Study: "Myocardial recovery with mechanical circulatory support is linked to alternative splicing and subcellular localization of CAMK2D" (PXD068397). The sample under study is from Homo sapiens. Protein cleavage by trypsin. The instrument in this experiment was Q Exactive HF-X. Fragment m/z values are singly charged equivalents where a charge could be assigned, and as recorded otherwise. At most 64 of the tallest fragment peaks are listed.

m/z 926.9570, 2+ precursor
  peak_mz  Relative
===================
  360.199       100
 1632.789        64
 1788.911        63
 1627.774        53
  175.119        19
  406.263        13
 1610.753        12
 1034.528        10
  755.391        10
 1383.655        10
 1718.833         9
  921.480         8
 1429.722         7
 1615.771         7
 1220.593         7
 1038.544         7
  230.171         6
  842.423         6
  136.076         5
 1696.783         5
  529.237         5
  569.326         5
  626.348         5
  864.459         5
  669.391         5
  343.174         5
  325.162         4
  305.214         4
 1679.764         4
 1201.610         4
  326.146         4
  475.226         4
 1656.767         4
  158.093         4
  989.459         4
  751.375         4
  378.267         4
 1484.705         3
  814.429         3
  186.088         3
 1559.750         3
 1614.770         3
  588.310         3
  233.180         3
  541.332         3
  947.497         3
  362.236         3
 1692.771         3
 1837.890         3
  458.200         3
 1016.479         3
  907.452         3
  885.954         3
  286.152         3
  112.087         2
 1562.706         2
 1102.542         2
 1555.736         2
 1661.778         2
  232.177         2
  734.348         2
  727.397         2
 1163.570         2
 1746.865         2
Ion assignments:
- 175.119: y1
- 360.199: y3
- 475.226: y4
- 588.310: y5
- 751.375: y6
- 864.459: y7
- 406.263: b1
- 569.326: b2
- 626.348: b3
- 755.391: b4
- 842.423: b5
- 989.459: b6
- 1102.542: b7
- 158.093: y1-NH3
- 286.152: y2-NH3
- 343.174: y3-NH3
- 458.200: y4-NH3
- 734.348: y6-NH3
- 947.497: y8-CH4SO
- 1034.528: y9-CH4SO
- 1163.570: y10-CH4SO
- 1220.593: y11-CH4SO
- 1383.655: y12-CH4SO
- 1038.544: b7-CH4SO
- 1201.610: b8-CH4SO
- 1429.722: b10-CH4SO
- 1661.778: b12-NH3
- 378.267: a1
- 541.332: a2
- 727.397: a4
- 814.429: a5
- 112.087: imm R-NH3
- 136.076: imm Y
- 305.214: whole tag
Possible sequences:
  (+304.21)-TYGESM(+15.99)LYLDGQR, probability 0.99
Mods: a TMTpro tag on the N-terminus and oxidation on M6; Precursor mass error: -0.2 ppm; Share of listed intensity explained: 48%; Measured neutral mass: 1851.899 Da; Stretches of unproven order: G11-Q12